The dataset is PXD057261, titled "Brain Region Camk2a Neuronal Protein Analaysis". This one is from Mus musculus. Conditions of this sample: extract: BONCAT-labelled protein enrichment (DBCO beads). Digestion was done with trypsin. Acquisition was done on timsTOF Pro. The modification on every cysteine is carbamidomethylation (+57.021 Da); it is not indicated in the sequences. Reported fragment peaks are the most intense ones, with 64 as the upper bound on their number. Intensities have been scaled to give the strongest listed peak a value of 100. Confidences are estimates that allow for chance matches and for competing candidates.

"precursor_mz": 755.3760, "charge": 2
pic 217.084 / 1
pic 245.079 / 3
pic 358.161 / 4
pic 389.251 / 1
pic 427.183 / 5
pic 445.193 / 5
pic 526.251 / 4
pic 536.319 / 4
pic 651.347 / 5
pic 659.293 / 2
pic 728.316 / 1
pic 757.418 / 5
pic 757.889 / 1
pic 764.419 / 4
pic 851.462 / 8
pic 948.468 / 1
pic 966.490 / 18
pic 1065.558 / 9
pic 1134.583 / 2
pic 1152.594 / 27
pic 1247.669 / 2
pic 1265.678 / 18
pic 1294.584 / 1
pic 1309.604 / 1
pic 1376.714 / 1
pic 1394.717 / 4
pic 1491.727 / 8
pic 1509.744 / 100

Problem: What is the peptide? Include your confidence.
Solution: DEISVDSLDFNKK
Probability: 0.99

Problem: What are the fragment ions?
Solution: [(389.251, "y3"), (536.319, "y4"), (651.347, "y5"), (851.462, "y7"), (966.490, "y8"), (1065.558, "y9"), (1152.594, "y10"), (1265.678, "y11"), (1394.717, "y12"), (245.079, "b2"), (358.161, "b3"), (445.193, "b4"), (659.293, "b6"), (1134.583, "y10-18"), (1247.669, "y11-18"), (1376.714, "y12-18"), (427.183, "b4-18"), (526.251, "b5-18"), (728.316, "b7-18"), (217.084, "a2"), (1509.744, "parent")]

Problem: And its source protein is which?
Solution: Serine/threonine-protein phosphatase 2A 55 kDa regulatory subunit B alpha isoform (Ppp2r2a, Q6P1F6), residues 406 to 418 (not unique: other genes encoding it, 1).